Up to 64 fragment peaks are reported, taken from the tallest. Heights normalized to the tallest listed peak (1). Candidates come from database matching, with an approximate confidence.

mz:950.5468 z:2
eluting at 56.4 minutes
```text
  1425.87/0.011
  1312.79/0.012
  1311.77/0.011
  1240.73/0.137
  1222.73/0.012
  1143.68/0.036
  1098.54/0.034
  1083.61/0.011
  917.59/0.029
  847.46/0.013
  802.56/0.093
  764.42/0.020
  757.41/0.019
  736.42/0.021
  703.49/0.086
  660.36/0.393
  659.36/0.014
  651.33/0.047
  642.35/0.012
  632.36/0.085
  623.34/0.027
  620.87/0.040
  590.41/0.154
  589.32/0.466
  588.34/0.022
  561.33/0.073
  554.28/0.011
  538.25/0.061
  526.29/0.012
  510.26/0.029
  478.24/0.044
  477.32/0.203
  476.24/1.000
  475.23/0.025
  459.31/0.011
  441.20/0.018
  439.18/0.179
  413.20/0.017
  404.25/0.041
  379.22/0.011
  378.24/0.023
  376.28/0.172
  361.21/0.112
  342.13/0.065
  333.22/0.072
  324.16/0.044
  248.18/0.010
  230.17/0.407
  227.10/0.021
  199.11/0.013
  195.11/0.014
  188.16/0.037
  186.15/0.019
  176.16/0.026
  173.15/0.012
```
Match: (+229.16)-MDLAPPEDVLLTK(+229.16) (99%)
Calculated monoisotopic mass: 1899.0793 Da
Error: -0.1 ppm
Bonds covered: 11 of 12
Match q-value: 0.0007
Observed mass: 1899.079 Da
Peak assignments:
195.11 → internal PP
199.11 → internal PE-CO
227.10 → internal PE
230.17 → tag ion
324.16 → internal PPE
333.22 → a1
342.13 → internal PED
361.21 → b1
376.28 → y1
439.18 → internal PPED
441.20 → internal PEDV
459.31 → y2-H2O
476.24 → b2
477.32 → y2
538.25 → internal PPEDV
554.28 → internal PEDVL
561.33 → a3
589.32 → b3
590.41 → y3
620.87 → y9++
632.36 → a4
642.35 → b4-H2O
651.33 → internal PPEDVL
660.36 → b4
703.49 → y4
757.41 → b5
802.56 → y5
917.59 → y6
1098.54 → b8
1143.68 → y8
1222.73 → y9-H2O
1240.73 → y9
1311.77 → y10

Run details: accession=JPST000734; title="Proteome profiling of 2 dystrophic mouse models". Organism of origin: Mus musculus. The sample: strain: C57BL/6 background; material: tibialis anterior muscle; health: mixed: healthy and Duchenne muscular dystrophy models; time: 80 weeks of age; multiplexed genotypes: wild type, mdx, mdx52 (3 mice each); fraction: IEF fraction 17. Protein digestion was performed with trypsin. Precursors were fragmented using HCD; instrument: Q Exactive.